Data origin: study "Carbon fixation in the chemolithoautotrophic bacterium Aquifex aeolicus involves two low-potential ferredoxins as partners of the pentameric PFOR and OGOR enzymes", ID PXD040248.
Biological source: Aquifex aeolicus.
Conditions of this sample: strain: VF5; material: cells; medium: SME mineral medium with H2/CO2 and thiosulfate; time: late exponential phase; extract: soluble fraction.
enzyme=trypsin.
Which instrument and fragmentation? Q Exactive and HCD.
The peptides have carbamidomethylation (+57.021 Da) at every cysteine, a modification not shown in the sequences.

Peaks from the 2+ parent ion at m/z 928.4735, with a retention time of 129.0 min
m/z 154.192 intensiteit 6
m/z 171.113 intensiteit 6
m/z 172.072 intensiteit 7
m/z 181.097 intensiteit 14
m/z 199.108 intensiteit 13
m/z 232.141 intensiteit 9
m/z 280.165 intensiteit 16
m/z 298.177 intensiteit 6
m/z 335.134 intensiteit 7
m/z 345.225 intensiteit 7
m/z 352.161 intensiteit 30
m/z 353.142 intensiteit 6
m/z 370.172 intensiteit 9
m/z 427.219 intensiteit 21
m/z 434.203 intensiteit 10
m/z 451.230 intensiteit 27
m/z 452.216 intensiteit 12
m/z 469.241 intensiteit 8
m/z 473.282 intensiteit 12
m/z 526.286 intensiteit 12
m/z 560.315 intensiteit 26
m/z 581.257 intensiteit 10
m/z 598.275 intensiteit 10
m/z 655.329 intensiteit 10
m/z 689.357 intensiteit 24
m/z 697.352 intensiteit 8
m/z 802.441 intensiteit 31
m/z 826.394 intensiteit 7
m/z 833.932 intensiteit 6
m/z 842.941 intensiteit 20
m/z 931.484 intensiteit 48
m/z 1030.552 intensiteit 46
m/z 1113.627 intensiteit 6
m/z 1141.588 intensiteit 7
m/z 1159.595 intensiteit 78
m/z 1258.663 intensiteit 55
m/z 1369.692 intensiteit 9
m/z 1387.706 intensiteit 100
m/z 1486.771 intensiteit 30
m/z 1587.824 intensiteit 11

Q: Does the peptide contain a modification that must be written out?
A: No modification to report.

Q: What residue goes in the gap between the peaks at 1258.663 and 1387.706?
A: A gap of 129.043 fits glutamate (E), residue mass 129.043.

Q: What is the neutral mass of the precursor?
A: First m/z − 1.00728, then × 2: 1854.932 Da.

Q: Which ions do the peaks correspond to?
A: y2 +GR 232.141; y3 +L 345.225; y5 +GA 473.282; y6 +S 560.315; y7 +E 689.357; y8 +L 802.441; y9 +E 931.484; y10 +V 1030.552; y11 +E 1159.595; y12 +V 1258.663; y13 +E 1387.706; y14 +V 1486.771; y15 +T 1587.824; y16^2+ +P 842.941; b2 +GN 172.072; b4 +PT 370.172; b5 +V 469.241; b7 +EV 697.352; b8 +E 826.394; y11-18 1141.588; y13-18 1369.692; y16-18^2+ 833.932; b4-18 352.161; b4-17 353.142; b5-18 451.230; b5-17 452.216; b6-17 581.257; LG internal 171.113; PT-18 internal 181.097; PT internal 199.108; PTV-18 internal 280.165; PTV internal 298.177; PTVE internal 427.219; PTVEV internal 526.286; PTVEVE internal 655.329

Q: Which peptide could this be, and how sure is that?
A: GNPTVEVEVELESGALGR, firm

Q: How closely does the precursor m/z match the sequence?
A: The expected m/z is 928.4734, making the error +0.1 ppm.

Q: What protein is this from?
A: Enolase (eno, O66778), residues 17 to 34.

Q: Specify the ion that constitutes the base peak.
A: The peak at m/z 1387.706 belongs to y13, i.e. the last 13 residues (EVEVELESGALGR), charge 1+.